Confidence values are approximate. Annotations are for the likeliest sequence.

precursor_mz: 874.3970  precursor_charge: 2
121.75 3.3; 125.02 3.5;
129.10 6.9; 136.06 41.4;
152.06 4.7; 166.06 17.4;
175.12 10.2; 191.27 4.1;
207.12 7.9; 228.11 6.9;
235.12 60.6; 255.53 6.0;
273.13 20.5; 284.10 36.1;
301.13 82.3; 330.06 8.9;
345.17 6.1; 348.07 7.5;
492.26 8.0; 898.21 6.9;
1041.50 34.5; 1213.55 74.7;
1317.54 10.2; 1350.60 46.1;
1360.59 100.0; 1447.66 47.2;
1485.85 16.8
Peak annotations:
ion	m/z
y_1	175.12
internal HP-CO	207.12
internal HP	235.12
a_2	273.13
b_2	301.13
y_4	492.26
y_9	1041.50
y_11	1213.55
y_12	1350.60
y_13	1447.66
Best match: YHPHGDSAVYESMVR
Certainty: highly likely, 90%
Precursor mass error: +0.6 ppm
Share of listed intensity explained: 58%
Backbone bonds with an ion: 6 of 14
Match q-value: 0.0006
Stretches of unproven order: Y1-H2, G5-D6, S7-E11, S12-V14

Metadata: Proteomics-type runs of Bacillus samples. Sample conditions: organism: Bacillus sp. Enzyme: trypsin.